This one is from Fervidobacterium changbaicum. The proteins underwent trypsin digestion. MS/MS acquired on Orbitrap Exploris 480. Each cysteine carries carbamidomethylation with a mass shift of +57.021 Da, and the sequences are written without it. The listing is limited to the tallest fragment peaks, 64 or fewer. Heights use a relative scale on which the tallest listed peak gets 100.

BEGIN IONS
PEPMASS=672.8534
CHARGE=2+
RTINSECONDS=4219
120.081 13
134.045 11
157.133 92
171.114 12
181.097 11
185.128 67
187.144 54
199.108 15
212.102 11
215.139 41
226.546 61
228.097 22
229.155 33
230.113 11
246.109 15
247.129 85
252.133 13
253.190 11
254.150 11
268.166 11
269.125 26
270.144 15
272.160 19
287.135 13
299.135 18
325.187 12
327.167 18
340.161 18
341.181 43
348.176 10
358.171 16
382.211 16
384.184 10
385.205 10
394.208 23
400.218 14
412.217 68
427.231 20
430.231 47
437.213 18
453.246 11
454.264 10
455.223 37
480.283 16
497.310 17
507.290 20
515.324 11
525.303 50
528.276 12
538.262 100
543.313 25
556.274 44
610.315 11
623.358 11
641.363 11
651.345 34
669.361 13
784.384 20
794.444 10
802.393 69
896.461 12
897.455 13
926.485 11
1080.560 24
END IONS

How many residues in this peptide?
Its length is 15 residues.

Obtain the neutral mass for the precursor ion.
1343.692 Da, where the mass equals 2 times (m/z − 1.00728).

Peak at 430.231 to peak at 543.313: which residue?
The step is 113.082; leucine or isoleucine (L/I) has residue mass 113.084 and matches it.

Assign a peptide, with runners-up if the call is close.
{"ALSGTLPTAGGATLD": "high"}

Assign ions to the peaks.
134.045 [y1 +D] | 247.129 [y2 +L] | 348.176 [y3 +T] | 802.393 [y9] | 185.128 [b2 +AL] | 272.160 [b3 +S] | 430.231 [b5 +GT] | 543.313 [b6 +L] | 926.485 [b11] | 784.384 [y9-H2O] | 254.150 [b3-H2O] | 412.217 [b5-H2O] | 525.303 [b6-H2O] | 794.444 [b9-H2O] | 1080.560 [b13-H2O] | 157.133 [a2] | 212.102 [internal TAG-H2O] | 228.097 [internal SGT-H2O] | 230.113 [internal TAG] | 246.109 [internal SGT] | 252.133 [internal PTA-H2O] | 270.144 [internal PTA] | 287.135 [internal TAGG] | 327.167 [internal PTAG] | 384.184 [internal PTAGG] | 455.223 [internal PTAGGA]

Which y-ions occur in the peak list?
y1, y2, y3 and y9.

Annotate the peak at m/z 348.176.
m/z: 348.176 | Ion: y3 | Description: the last 3 residues (TLD), charge 1+